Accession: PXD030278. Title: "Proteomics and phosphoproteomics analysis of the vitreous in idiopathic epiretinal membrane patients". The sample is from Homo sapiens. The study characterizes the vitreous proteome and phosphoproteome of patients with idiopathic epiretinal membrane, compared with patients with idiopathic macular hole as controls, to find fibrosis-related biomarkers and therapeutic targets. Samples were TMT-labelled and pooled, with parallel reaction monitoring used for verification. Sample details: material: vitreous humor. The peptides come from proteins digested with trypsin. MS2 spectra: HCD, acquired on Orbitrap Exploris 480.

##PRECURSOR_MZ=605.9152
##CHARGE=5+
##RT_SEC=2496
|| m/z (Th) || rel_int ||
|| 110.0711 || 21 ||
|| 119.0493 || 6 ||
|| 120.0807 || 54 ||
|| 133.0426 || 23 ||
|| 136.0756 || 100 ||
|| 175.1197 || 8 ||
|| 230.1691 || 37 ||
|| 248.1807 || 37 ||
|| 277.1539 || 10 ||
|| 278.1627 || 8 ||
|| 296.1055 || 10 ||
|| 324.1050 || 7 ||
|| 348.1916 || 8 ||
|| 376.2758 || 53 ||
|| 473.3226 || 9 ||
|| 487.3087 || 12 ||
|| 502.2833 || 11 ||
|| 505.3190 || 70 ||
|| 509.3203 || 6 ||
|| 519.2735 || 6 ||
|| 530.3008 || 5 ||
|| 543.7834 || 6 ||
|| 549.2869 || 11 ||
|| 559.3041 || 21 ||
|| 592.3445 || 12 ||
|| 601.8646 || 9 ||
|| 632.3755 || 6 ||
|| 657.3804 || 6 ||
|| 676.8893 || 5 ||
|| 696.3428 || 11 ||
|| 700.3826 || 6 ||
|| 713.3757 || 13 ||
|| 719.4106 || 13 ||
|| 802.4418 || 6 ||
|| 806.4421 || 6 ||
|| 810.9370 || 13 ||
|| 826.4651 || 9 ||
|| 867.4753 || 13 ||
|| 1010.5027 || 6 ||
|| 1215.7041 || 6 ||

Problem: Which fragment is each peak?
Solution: 376.2758 [y1] | 505.3190 [y2] | 719.4106 [y4] | 806.4421 [y5] | 502.2833 [b3] | 559.3041 [b4] | 713.3757 [b6] | 826.4651 [b7] | 1215.7041 [b10] | 676.8893 [b11 2+] | 810.9370 [b14 2+] | 867.4753 [b15 2+] | 487.3087 [y2-H2O] | 1010.5027 [y15-NH3 2+] | 696.3428 [b6-NH3] | 277.1539 [internal LY] | 110.0711 [immonium H] | 133.0426 [immonium C(cam)] | 136.0756 [immonium Y] | 230.1691 [intact tag]

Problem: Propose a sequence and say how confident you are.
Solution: (tmt)-SANGPGLYLIHGPNLYC(cam)YSDVEK(tmt) 99%

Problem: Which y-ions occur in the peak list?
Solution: y1, y2, y4 and y5.

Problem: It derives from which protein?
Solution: Hemopexin (HPX, P02790), residues 419 to 441.

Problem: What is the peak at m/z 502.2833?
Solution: Ion: b3. m/z: 502.2833. Corresponds to the first 3 residues (SAN), charge 1+.